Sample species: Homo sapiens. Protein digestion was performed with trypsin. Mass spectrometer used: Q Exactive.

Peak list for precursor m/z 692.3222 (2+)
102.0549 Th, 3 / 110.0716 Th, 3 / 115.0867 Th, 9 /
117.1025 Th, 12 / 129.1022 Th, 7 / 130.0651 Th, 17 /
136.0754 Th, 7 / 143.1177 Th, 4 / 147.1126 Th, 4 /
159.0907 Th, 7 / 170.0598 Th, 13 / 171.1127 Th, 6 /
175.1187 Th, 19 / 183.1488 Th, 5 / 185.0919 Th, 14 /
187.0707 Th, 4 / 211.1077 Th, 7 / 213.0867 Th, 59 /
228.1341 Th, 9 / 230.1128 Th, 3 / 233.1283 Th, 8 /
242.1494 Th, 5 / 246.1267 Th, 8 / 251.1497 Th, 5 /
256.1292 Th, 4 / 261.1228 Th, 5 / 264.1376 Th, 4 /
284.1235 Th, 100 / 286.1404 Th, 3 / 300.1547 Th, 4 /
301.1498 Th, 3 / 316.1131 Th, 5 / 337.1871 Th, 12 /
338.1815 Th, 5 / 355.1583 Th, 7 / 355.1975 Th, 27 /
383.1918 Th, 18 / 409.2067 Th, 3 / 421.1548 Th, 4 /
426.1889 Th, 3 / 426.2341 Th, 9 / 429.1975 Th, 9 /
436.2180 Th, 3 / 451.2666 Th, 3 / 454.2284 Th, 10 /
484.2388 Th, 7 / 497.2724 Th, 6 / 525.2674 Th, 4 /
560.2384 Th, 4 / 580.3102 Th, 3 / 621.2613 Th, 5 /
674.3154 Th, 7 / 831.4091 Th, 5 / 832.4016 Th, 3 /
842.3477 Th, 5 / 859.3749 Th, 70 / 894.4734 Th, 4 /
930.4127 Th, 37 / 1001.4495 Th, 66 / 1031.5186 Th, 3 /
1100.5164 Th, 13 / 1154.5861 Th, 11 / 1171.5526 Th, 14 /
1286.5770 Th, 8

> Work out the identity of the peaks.
175.1187 [y1 +R], 859.3749 [y6], 930.4127 [y7 +A], 1001.4495 [y8 +A], 1100.5164 [y9 +V], 1171.5526 [y10 +A], 1286.5770 [y11 +D], 213.0867 [b2 +PD], 284.1235 [b3 +A], 383.1918 [b4 +V], 454.2284 [b5 +A], 525.2674 [b6 +A], 842.3477 [y6-NH3], 436.2180 [b5-H2O], 185.0919 [a2], 256.1292 [a3], 355.1975 [a4], 426.2341 [a5], 497.2724 [a6], 143.1177 [internal AV-CO], 171.1127 [internal AV], 187.0707 [internal DA], 233.1283 [internal PY-CO], 242.1494 [internal AVA], 261.1228 [internal PY], 286.1404 [internal DAV], 421.1548 [internal PYC[Carbamidomethyl]], 136.0754 [imm. Y]

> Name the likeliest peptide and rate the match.
PDAVAAPYC[Carbamidomethyl]YTR, 0.99

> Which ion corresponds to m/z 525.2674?
mz=525.2674; ion=b6; description=the first 6 residues (PDAVAA), charge 1+

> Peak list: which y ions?
y1, y6, y7, y8, y9, y10 and y11.

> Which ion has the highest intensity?
m/z 284.1235 = b3; the first 3 residues (PDA), charge 1+.